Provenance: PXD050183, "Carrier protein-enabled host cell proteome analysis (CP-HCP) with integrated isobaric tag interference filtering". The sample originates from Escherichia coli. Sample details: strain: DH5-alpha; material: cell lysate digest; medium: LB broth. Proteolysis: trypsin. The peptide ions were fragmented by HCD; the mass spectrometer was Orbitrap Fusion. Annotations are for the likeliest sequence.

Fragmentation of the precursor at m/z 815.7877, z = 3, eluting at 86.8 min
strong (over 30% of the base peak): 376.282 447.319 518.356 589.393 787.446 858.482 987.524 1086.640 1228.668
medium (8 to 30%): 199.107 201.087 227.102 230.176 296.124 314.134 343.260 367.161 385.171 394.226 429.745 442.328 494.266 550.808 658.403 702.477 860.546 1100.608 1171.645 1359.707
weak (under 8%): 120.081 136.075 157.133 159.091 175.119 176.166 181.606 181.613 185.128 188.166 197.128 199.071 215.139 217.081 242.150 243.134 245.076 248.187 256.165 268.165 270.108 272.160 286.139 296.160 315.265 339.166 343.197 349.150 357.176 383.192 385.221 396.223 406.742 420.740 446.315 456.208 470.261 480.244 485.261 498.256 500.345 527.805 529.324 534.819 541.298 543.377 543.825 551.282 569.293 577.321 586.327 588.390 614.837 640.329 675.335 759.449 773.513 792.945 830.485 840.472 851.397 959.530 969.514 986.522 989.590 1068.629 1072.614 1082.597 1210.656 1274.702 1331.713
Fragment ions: 157.133 (int(LA-CO)), 185.128 (int(LA)), 199.071 (int(TD-H2O)), 199.107 (int(PE-CO)), 201.087 (int(EA)), 215.139 (int(EL-CO)), 217.081 (int(TD)), 227.102 (int(PE)), 242.150 (int(LAG)), 243.134 (int(EL)), 245.076 (int(DE)), 256.165 (int(ALA)), 272.160 (int(SAL)), 296.124 (int(PES-H2O)), 314.134 (int(PES)), 315.265 (a1), 343.260 (b1), 376.282 (y1), 385.171 (int(PESA)), 442.328 (b2), 447.319 (y2), 498.256 (int(PESAL)), 500.345 (y3-H2O), 518.356 (y3), 534.819 (y9-H2O^2), 543.377 (b3), 543.825 (y9^2), 569.293 (int(PESALA)), 589.393 (y4), 658.403 (b4), 702.477 (y5), 759.449 (a5), 773.513 (y6), 787.446 (b5), 830.485 (a6), 840.472 (b6-H2O), 858.482 (b6), 860.546 (y7), 959.530 (a7), 969.514 (b7-H2O), 987.524 (b7), 989.590 (y8), 1068.629 (y9-H2O), 1072.614 (a8), 1082.597 (b8-H2O), 1086.640 (y9), 1100.608 (b8), 1171.645 (b9), 1210.656 (b10-H2O), 1228.668 (b10), 1274.702 (y11), 1331.713 (a11), 1359.707 (b11)
Candidate: (tmt)-LVTDEAELAGMPESALAAAK(tmt), probability 99%
Elemental formula: C101[13C]8H183N23[15N]2O35S | Precursor error: +7.1 ppm | Matched intensity: 80% | Cleavages seen: 19 of 19 | From protein: Oligopeptidase A (prlC, P27298) | Position in protein: 180-199 | Protein's organism: Escherichia coli | Precursor neutral mass: 2444.341 Da